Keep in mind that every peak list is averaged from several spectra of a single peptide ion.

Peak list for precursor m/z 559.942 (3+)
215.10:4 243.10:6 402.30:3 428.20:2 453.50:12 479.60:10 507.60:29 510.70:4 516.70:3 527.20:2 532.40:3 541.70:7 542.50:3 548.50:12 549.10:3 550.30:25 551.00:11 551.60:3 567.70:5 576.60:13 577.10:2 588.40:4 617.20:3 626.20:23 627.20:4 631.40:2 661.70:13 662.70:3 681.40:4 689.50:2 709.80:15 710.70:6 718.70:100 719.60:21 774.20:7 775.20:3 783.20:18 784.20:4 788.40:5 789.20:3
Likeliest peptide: IENAVMDHHNQTIR - confident, 99%
Modifications: none
Chemical formula: C69H112N24O23S
Monoisotopic mass: 1676.8053 Da
Intensity explained: 56%
Bonds covered: 8 of 13
Order not fixed by the main ion series: N10-R14
Peak annotations: 215.10 [a2] | 243.10 [b2] | 428.20 [b4] | 453.50 [y7^2+] | 479.60 [y12^3+] | 510.70 [y8^2+] | 527.20 [b5] | 576.60 [y9^2+] | 626.20 [y10^2+] | 631.40 [y5] | 661.70 [y11^2+] | 709.80 [y12-NH3^2+ or y12-H2O^2+] | 718.70 [y12^2+] | 783.20 [y13^2+]

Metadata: In terms of species, the sample is from Rattus norvegicus. How were the ions fragmented? By CID. MS2 resolution: low (0.5 m/z tolerance).